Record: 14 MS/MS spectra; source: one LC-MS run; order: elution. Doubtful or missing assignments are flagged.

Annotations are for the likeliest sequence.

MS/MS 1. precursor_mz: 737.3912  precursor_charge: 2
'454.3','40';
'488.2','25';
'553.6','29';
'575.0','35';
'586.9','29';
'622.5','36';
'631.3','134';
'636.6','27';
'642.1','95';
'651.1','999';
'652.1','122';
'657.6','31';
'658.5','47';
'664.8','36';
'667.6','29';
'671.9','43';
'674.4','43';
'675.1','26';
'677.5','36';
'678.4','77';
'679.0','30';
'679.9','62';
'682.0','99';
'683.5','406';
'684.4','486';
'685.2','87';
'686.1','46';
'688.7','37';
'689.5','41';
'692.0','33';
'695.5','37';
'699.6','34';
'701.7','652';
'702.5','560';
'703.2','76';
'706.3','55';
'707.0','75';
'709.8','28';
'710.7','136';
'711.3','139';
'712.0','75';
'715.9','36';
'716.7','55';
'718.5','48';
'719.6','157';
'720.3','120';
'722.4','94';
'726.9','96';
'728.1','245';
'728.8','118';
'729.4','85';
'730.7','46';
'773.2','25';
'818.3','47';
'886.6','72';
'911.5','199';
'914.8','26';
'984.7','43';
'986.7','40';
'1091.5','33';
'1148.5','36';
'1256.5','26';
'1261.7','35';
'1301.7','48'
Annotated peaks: 488.2 [y6]; 658.5 [y8 +GI]; 818.3 [y9 +C(cam)]; 1091.5 [y12 +Q(deam)GS]; 1148.5 [y13 +G]; 1261.7 [y14 +I]; 631.3 [y14++]; 986.7 [b10]
Peptide: VIIGQ(deam)GSC(cam)GIAAGAAK (very low, 35%)

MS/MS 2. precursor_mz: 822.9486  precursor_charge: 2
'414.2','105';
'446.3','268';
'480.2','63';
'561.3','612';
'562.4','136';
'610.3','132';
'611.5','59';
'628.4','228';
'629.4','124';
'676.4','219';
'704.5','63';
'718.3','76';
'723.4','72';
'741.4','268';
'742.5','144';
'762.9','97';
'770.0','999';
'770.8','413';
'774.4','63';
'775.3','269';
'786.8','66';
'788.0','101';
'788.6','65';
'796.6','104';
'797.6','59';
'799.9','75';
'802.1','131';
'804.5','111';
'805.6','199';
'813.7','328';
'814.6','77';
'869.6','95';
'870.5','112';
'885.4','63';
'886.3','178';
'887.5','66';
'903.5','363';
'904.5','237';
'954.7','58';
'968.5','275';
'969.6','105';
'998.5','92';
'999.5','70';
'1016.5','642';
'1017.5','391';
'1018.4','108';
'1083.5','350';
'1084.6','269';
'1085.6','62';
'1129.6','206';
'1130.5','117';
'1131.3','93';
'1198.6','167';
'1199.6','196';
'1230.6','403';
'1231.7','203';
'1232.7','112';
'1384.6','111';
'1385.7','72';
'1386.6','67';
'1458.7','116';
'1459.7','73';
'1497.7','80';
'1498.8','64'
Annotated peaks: 1129.6 [y10]; 1230.6 [y11 +T]; 414.2 [b4]; 1384.6 [b13]; 1497.7 [b14 +I]; 870.5 [b8-NH3]; 968.5 [b9-H2O]; 813.7 [parent-H2O++]; 969.6 [b9-H2O 13C]; 1130.5 [y10 13C]; 1231.7 [y11 13C]; 1385.7 [b13 13C]; 1498.8 [b14 13C]
Peptide: VGQETTDRVVELGIK via the M+1 peak (low, 45%); alternatively EIGADC(cam)LIILTAVEK (very low, 10%)
Another sequence also explains some of the peaks.

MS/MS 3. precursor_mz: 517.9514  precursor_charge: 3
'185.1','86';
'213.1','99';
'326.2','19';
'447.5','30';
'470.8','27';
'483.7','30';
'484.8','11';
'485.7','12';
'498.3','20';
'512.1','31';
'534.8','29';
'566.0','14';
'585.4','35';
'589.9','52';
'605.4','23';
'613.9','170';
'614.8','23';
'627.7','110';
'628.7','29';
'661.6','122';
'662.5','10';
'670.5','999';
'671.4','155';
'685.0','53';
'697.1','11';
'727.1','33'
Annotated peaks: 534.8 [y10++]; 585.4 [y11++ +T]; 613.9 [y12++ +G]; 670.5 [y13++ +I]; 447.5 [y13+++]; 727.1 [y14++ +I]; 213.1 [b2 +VI]; 326.2 [b3 +I]; 661.6 [y13-H2O++]; 185.1 [a2]; 512.1 [parent-H2O+++]
Peptide: VIIGTVN(deam)GDLHDIGK (medium, 65%)

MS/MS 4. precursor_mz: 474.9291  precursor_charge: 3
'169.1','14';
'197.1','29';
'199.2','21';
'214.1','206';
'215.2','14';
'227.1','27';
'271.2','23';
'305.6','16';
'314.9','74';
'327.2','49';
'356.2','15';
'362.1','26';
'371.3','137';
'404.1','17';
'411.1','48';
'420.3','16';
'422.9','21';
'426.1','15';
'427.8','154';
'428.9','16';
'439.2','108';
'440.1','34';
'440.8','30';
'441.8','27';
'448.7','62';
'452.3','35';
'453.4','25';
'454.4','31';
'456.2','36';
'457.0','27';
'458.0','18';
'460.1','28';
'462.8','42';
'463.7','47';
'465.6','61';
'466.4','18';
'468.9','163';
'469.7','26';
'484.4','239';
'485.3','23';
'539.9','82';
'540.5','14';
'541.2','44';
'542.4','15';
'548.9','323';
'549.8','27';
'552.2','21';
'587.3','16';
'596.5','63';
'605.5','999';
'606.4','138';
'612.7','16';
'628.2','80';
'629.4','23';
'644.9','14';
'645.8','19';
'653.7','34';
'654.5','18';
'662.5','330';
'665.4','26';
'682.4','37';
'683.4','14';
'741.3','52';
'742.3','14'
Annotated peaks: 541.2 [y4]; 628.2 [y5 +S]; 741.3 [y6 +L]; 371.3 [y6++]; 427.8 [y7++ +I]; 484.4 [y8++ +L]; 548.9 [y9++ +E]; 605.5 [y10++ +L]; 662.5 [y11++ +N]; 214.1 [b2 +VN]; 327.2 [b3 +L]; 456.2 [b4 +E]; 682.4 [b6 +LI]; 539.9 [y9-H2O++]; 197.1 [b2-NH3]; 439.2 [b4-NH3]; 552.2 [b5-NH3]; 468.9 [parent-H2O+++]; 440.1 [b4-NH3 13C]; 629.4 [y5 13C]; 683.4 [b6 13C]; 742.3 [y6 13C]
Peptide: VNLELILSN(deam)HNR (medium, 80%); alternatively VNLELILSNHN(deam)R (very low, 20%)
Localization is not certain.

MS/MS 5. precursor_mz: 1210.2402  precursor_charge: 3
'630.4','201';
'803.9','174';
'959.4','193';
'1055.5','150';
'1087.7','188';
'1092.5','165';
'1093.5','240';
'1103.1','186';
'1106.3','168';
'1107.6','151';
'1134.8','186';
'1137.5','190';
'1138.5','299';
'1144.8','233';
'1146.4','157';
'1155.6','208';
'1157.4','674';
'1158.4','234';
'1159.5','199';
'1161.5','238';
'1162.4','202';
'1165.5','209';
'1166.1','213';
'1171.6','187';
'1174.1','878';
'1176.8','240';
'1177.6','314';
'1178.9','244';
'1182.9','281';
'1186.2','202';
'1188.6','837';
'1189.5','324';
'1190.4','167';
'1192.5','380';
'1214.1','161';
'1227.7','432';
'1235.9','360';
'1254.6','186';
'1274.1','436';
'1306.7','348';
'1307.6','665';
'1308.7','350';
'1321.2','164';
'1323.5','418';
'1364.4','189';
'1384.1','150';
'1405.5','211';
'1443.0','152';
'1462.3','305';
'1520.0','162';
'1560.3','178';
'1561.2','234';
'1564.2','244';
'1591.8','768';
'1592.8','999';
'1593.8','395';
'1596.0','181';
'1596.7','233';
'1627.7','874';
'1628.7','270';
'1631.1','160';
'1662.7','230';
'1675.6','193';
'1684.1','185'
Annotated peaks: 630.4 [y5]; 1157.4 [y11]; 959.4 [y18++]; 1087.7 [y20++ +TR]; 1138.5 [y21++ +T]; 1274.1 [y24++ +TVA]; 1323.5 [y25++ +V]; 1462.3 [y27++ +DY]; 1520.0 [y28++ +D]; 1591.8 [y30++ +GS]; 1627.7 [y31++ +A]; 1684.1 [y32++ +I]; 1093.5 [b20++]; 1235.9 [b23++ +LGD]; 1307.6 [b25++ +SG]; 1662.7 [b32++]; 1254.6 [y12-H2O]; 1596.0 [b31-H2O++]; 1158.4 [y11 13C]
Peptide: YPIAGSDDYVTVATTRPETM(ox)LGDSGVAVNPNDER via the M+2 peak (medium, 75%); alternatively YPIAGSDDYVTVATTRPETM(ox)LGDSGVAVN(deam)PNDER via the M+1 peak (very low, 25%)
A deamidated peptide is hard to tell from a heavier isotope of the unmodified one.
Protein: Valine--tRNA ligase (valS, A0ABT5UJI0)
Taxon: Eubacterium limosum

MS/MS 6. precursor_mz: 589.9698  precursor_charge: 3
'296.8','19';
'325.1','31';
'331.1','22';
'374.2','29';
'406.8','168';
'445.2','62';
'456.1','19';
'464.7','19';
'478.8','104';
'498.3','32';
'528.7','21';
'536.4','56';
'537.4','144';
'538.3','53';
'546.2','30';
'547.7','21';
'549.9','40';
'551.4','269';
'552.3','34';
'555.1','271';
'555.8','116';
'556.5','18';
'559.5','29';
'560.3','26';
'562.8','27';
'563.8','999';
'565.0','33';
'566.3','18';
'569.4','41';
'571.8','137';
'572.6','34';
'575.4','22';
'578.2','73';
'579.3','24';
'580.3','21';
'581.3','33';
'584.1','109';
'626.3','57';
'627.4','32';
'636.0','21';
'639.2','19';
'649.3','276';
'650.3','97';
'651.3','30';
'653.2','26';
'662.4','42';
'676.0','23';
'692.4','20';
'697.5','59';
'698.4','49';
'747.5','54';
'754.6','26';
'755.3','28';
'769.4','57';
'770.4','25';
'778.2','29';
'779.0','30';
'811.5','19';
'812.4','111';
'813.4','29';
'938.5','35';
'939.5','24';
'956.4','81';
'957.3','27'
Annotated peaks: 374.2 [y3 +VQK]; 445.2 [y4 +A]; 649.3 [y6 +GF]; 812.4 [y7 +Y]; 406.8 [y7++]; 536.4 [y10++ +GN(deam)S]; 571.8 [y11++ +A]; 692.4 [y13++ +LQ]; 498.3 [b5]; 626.3 [b6 +Q]; 697.5 [b7 +A]; 956.4 [b10 +GN(deam)S]; 478.8 [b10++]; 551.4 [b11-H2O++]; 584.1 [parent-H2O+++]; 650.3 [y6 13C]; 813.4 [y7 13C]; 957.3 [b10 13C]
Peptide: LVGDLQAGN(deam)SYGFAVQK (fairly high, 85%); alternatively LVGDLQ(deam)AGNSYGFAVQK (very low, 5%)
Localization is not certain.
Precursor mass error: +2.1 ppm
Protein: Glutamine ABC transporter substrate-binding protein (B2M23_07330, A0AAC9QTI4)
Taxon: Eubacterium limosum

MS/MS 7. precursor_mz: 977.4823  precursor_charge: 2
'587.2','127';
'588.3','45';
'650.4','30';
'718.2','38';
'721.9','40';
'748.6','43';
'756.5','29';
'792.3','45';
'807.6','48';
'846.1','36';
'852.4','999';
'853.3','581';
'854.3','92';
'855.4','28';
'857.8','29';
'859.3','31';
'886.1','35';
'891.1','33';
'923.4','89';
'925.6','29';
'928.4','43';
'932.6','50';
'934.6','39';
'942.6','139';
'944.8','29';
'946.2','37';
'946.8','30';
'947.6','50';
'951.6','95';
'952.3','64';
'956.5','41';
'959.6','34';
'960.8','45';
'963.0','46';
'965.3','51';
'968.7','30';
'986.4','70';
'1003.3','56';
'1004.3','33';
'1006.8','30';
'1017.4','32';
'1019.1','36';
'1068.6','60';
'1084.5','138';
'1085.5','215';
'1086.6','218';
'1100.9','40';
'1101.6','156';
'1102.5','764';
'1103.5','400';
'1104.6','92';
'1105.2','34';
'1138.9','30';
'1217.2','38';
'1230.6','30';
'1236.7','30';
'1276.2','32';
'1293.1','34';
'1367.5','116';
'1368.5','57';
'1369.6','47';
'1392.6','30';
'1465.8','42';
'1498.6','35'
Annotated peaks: 587.2 [y5]; 852.4 [y8 +PPA]; 951.6 [y9 +V]; 1236.7 [y12 +N(deam)AV]; 718.2 [b6]; 1003.3 [b9 +N(deam)AV]; 1102.5 [b10 +V]; 1367.5 [b13 +PPA]; 986.4 [b9-NH3]; 1084.5 [b10-H2O]; 1085.5 [b10-NH3]; 588.3 [y5 13C]; 853.3 [y8 13C]; 1004.3 [b9 13C]; 1103.5 [b10 13C]; 1368.5 [b13 13C]
Peptide: DFLINDN(deam)AVVPPAPEGER (medium, 80%)

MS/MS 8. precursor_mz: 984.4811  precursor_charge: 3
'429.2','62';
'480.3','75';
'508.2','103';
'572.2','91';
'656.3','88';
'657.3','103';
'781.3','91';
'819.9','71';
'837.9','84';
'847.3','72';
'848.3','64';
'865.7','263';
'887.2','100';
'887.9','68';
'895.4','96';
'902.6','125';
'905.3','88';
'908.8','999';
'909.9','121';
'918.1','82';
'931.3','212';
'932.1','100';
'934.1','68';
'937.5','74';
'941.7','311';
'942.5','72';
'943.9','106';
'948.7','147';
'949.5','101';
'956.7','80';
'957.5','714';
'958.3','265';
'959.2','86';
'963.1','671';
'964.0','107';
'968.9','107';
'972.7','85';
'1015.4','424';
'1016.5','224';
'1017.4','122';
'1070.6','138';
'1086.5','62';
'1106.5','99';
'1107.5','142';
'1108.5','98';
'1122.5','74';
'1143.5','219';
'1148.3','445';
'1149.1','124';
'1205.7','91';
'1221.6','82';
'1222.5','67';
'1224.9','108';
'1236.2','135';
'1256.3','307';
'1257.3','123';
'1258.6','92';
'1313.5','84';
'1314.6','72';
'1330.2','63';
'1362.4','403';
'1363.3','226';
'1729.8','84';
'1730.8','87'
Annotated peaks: 480.3 [y4]; 781.3 [y6 +WD]; 1015.4 [y8 +PH]; 508.2 [y8++]; 1086.5 [y9 +A]; 1143.5 [y10 +G]; 572.2 [y10++]; 657.3 [y12++ +GL]; 1729.8 [y16]; 865.7 [y16++]; 1148.3 [y21++]; 1205.7 [y22++ +N(deam)]; 1256.3 [y23++ +T]; 837.9 [y23+++]; 1362.4 [y25++ +PD]; 908.8 [y25+++]; 941.7 [y26+++ +V]; 656.3 [b6]; 1122.5 [b10]; 1221.6 [b11 +V]; 819.9 [b15++]; 968.9 [b19++]; 1236.2 [b23++]; 957.5 [b9-H2O]; 895.4 [b17-H2O++]; 902.6 [b25+++ or y25-H2O+++]; 1313.5 [y12 or y24++]; 1016.5 [y8 13C]; 1222.5 [b11 13C]; 1730.8 [y16 13C]
Peptide: KVPDTN(deam)GVYM(ox)VPAFTGLGAPHWDAYAR via the M+1 peak (fairly high, 90%)
Protein: Glycerol kinase (glpK, A0AAC9W3D5)
Taxon: Eubacterium limosum

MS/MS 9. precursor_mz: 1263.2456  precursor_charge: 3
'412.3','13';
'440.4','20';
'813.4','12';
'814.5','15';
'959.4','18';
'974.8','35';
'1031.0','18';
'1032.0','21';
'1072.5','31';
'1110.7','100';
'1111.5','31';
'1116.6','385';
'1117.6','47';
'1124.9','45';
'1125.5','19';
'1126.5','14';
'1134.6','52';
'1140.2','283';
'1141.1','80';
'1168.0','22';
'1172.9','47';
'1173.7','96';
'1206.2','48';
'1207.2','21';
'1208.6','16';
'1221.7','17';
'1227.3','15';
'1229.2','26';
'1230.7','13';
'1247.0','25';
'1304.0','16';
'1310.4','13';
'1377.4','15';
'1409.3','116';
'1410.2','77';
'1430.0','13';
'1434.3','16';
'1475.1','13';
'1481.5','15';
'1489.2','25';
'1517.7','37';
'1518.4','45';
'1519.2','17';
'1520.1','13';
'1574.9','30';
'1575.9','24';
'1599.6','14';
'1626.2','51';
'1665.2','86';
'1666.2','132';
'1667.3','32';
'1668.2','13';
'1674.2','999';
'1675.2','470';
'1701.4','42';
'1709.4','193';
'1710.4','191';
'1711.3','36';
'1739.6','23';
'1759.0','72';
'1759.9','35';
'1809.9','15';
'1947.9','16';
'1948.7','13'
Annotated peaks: 1947.9 [y16]; 974.8 [y16++]; 1032.0 [y17++ +D]; 1124.9 [y18++ +W]; 1247.0 [y20++ +ED]; 1409.3 [y23++ +PNL]; 1489.2 [y24++ +C(cam)]; 1517.7 [y25++ +G]; 1574.9 [y26++ +N]; 1674.2 [y28++ +PT]; 1709.4 [y29++ +A]; 1140.2 [y29+++]; 1172.9 [y30+++ +V]; 440.4 [b5]; 1229.2 [b22++]; 1173.7 [y19-H2O++]; 1116.6 [y28+++ or y18-NH3++]; 1948.7 [y16 13C]
Peptide: GLVVAPTNGC(cam)PNLEDWDGNYRQTNADDLENFYK via the M+2 peak (fairly high, 85%); alternatively GLVVAPTN(deam)GC(cam)PNLEDWDGNYRQTNADDLENFYK via the M+1 peak (very low, 10%)
A deamidated peptide is hard to tell from a heavier isotope of the unmodified one.
Protein: Trimethylamine methyltransferase (B2M23_02255, A0AAC9QRJ9)
Taxon: Eubacterium limosum

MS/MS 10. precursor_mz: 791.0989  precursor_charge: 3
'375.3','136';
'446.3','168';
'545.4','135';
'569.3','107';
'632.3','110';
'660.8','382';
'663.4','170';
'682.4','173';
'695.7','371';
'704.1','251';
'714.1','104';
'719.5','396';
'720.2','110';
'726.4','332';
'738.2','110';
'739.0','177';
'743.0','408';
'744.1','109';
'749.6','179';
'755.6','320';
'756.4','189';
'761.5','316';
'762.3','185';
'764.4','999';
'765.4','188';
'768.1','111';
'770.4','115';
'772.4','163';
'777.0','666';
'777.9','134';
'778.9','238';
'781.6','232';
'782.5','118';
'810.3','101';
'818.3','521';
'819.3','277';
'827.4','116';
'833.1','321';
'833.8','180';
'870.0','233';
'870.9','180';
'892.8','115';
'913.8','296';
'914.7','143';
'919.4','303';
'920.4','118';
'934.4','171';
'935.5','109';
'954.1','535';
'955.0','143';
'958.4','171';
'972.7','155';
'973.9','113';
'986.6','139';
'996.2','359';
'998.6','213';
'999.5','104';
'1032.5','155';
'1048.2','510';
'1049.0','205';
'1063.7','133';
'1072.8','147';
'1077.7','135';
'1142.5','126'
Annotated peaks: 375.3 [y3 +VEK]; 446.3 [y4 +A]; 545.4 [y5 +V]; 632.3 [y6 +S]; 761.5 [y7 +E]; 818.3 [y8 +G]; 919.4 [y9 +T]; 1032.5 [y10 +L]; 972.7 [y19++]; 1072.8 [y21++ +EA]; 569.3 [b6]; 682.4 [b7 +L]; 810.3 [b8 +Q]; 726.4 [b14++]; 777.0 [b15++ +T]; 870.0 [b17++ +GE]; 998.6 [b20++ +SVA]; 1048.2 [b21++ +V]; 954.1 [b19-H2O++]; 660.8 [y13++ or b13-H2O++]; 819.3 [y8 13C]; 920.4 [y9 13C]
Peptide: LIEAAALQIQESALTGESVAVEK via the M+1 peak (high, 99%)

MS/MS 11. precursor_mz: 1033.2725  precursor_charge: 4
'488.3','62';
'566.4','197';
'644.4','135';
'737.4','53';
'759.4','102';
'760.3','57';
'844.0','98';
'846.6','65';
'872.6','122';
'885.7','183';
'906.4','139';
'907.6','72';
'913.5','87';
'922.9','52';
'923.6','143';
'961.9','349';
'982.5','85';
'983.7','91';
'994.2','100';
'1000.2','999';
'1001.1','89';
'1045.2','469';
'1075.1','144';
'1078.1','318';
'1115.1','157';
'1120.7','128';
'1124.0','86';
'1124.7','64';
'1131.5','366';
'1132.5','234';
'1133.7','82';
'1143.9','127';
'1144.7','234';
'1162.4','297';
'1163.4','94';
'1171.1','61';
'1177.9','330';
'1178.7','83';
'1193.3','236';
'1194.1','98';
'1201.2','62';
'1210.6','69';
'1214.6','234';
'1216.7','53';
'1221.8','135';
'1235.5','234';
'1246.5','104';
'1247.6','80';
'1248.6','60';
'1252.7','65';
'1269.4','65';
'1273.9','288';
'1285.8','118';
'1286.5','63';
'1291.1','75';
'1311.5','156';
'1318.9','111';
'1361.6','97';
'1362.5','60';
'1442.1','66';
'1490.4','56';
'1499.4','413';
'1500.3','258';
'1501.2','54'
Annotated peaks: 488.3 [y4]; 644.4 [y6 +GV]; 759.4 [y7 +D]; 906.4 [y8 +F]; 1131.5 [y10 +PQ]; 566.4 [y10++]; 1246.5 [y11 +D]; 1361.6 [y12 +D]; 844.0 [y15++ +PDI]; 872.6 [y16++ +G]; 1078.1 [y20++]; 1291.1 [y35+++]; 1235.5 [b11]; 922.9 [b16++]; 1143.9 [b20++]; 1193.3 [b21++ +V]; 1221.8 [b22++ +G]; 885.7 [b24+++ +PD]; 1442.1 [b26++ +ID]; 961.9 [b26+++]; 1499.4 [b27++ +D]; 1000.2 [b27+++]; 1075.1 [b29+++ +PQ]; 1124.0 [b30+++ +F]; 1162.4 [b31+++ +D]; 1214.6 [b33+++ +GV]; 1252.7 [b34+++ +D]; 1285.8 [b35+++ +V]; 1490.4 [b27-H2O++]; 1318.9 [b24-H2O++ or b36+++]; 760.3 [y7 13C]; 907.6 [y8 13C]; 1132.5 [y10 13C]; 1247.6 [y11 13C]; 1362.5 [y12 13C]
Peptide: AWELVHTVELGDIEDHKITVVGPDIDDPQFDGVDVVR via the M+2 peak (high, 99%)

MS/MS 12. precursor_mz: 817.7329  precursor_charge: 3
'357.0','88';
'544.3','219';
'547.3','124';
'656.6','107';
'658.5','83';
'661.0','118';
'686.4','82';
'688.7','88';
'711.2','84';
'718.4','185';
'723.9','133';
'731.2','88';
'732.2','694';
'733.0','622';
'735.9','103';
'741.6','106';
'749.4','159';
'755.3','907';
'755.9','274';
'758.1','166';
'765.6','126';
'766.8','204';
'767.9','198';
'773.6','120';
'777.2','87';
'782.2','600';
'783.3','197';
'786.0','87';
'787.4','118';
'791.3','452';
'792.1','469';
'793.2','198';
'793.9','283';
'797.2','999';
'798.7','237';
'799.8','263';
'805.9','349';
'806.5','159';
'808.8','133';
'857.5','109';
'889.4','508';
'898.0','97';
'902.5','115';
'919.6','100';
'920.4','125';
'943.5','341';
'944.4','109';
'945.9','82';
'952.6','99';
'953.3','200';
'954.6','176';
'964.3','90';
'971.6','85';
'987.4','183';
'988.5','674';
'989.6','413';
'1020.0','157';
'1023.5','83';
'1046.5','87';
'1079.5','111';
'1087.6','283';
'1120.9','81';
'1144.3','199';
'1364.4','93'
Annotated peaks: 547.3 [y5]; 889.4 [y8 +DNL]; 988.5 [y9 +V]; 1087.6 [y10 +V]; 766.8 [y14++]; 919.6 [b8]; 1364.4 [b12]; 732.2 [b13++ +V]; 782.2 [b14++ +V]; 953.3 [b17++ +DNL]; 755.3 [b7-NH3]; 544.3 [b5 or y10++]; 989.6 [y9 13C]
Peptide: GVNC(cam)INNFTDN(deam)NVVDNLSTVLK (very low, 25%); alternatively GVNC(cam)INN(deam)FTDNNVVDNLSTVLK (very low, 25%); alternatively GVNC(cam)INNFTDNN(deam)VVDNLSTVLK (very low, 15%); alternatively GVNC(cam)IN(deam)NFTDNNVVDNLSTVLK (very low, 15%)
Localization is not certain.

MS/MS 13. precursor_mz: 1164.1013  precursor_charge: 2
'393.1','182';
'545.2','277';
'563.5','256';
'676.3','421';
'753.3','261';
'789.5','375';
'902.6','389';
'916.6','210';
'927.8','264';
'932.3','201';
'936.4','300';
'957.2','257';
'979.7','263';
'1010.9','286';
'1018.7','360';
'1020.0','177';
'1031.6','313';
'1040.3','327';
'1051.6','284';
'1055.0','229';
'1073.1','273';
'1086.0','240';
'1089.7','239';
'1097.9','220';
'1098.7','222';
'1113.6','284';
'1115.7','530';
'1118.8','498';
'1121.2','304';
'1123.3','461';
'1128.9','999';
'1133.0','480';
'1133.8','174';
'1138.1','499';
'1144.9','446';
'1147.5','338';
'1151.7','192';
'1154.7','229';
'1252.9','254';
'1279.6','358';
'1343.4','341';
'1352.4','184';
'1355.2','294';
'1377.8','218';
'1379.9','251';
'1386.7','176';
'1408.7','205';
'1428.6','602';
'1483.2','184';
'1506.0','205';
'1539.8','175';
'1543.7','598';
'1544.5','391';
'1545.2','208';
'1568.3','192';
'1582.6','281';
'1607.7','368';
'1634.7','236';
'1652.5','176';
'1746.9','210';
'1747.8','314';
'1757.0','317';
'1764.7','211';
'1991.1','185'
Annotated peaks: 563.5 [y5]; 676.3 [y6 +I]; 789.5 [y7 +I]; 902.6 [y8 +I]; 1031.6 [y9 +E]; 1428.6 [y13]; 1543.7 [y14 +D]; 1757.0 [y16 +NV]; 545.2 [y5-H2O]; 1098.7 [y20-H2O++]; 1408.7 [b13-NH3]; 1991.1 [b18-H2O]
Peptide: LTINENVDGNLLEIIIEDN(deam)GK (fairly high, 85%)
Precursor mass error: -1.0 ppm
Protein: histidine kinase (B2M23_11920, A0AAC9QV17)
Taxon: Eubacterium limosum

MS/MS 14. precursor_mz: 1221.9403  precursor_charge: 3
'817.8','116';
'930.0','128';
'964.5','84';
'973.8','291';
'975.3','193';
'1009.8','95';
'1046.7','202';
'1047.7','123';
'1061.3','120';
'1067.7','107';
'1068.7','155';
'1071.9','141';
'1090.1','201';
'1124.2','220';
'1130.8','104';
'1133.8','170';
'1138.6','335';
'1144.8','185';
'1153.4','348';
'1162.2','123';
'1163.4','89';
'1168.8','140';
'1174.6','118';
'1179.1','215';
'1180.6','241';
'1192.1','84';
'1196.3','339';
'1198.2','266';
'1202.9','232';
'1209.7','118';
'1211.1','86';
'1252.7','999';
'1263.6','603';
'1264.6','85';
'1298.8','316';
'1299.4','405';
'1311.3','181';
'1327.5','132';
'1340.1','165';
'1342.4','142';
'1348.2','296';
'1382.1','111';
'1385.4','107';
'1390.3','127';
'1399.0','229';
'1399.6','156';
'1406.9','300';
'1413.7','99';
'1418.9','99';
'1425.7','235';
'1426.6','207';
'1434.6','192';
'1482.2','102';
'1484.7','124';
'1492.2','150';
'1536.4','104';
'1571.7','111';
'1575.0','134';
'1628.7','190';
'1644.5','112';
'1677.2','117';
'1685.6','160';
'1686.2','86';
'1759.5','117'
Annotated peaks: 1067.7 [y9]; 1138.6 [y10 +A]; 1209.7 [y11 +A]; 1484.7 [y14 +SGM]; 1571.7 [y15 +S]; 1327.5 [y25++]; 1252.7 [b11]; 1046.7 [b19++]; 1090.1 [b20++ +S]; 1133.8 [b21++ +S]; 1162.2 [b22++ +G]; 1298.8 [b25++ +MAA]; 1348.2 [b26++ +V]; 1399.0 [b27++ +T]; 1434.6 [b28++ +A]; 1628.7 [b31++ +LFE]; 1685.6 [b32++ +L]; 1153.4 [b22-H2O++ or b22-NH3++]
Peptide: EHLEETIASLEHGNEALAFSSGMAAVTALFELFK via the M+1 peak (low, 50%); alternatively EHLEETIASLEHGN(deam)EALAFSSGMAAVTALFELFK (low, 40%)
A deamidated peptide is hard to tell from a heavier isotope of the unmodified one.

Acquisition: The sample was sourced from Eubacterium limosum. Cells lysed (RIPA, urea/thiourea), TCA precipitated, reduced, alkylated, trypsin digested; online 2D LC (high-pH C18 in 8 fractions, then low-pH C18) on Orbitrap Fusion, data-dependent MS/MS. Sample conditions: strain: ATCC 8486; genome: CP019962.1; material: cells; treatment: gamma-butyrobetaine as growth substrate; dose: 50 mM; medium: defined anaerobic low salt medium. Enzyme used for proteolysis: trypsin. The mass spectrometer was Orbitrap Fusion. Fragments were measured at unit resolution, so match them within 0.5 m/z.